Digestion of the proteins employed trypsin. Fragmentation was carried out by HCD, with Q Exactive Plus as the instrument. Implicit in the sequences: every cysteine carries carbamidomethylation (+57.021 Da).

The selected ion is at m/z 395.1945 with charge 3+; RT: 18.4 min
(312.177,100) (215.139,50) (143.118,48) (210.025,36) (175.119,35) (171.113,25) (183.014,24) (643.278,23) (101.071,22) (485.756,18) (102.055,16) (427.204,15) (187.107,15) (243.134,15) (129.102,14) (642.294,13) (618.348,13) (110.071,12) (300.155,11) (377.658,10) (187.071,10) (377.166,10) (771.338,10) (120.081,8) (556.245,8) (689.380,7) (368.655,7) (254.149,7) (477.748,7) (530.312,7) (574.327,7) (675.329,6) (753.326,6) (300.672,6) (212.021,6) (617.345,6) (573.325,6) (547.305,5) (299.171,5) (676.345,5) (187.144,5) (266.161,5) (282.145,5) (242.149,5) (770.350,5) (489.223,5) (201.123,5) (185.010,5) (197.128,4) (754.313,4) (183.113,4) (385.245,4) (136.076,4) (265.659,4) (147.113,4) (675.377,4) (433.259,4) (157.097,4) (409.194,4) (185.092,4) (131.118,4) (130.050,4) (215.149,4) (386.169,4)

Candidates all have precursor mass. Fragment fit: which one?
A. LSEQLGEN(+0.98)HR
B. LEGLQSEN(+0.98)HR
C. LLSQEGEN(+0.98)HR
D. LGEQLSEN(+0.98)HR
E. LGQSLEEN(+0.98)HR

B, namely LEGLQSEN(+0.98)HR.

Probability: 99%
Fragment matches: 175.119 (y1) | 312.177 (y2) | 427.204 (y3) | 556.245 (y4) | 643.278 (y5) | 771.338 (y6) | 386.169 (y6(2+)) | 243.134 (b2) | 300.155 (b3) | 409.194 (y3-H2O) | 753.326 (y6-H2O) | 754.313 (y6-NH3) | 377.166 (y6-H2O(2+)) | 377.658 (y6-NH3(2+)) | 282.145 (b3-H2O) | 215.139 (a2) | 143.118 (GL-CO internal) | 171.113 (GL internal) | 187.071 (EG internal) | 242.149 (LQ internal) | 299.171 (GLQ internal) | 101.071 (imm(Q)) | 102.055 (imm(E)) | 110.071 (imm(H))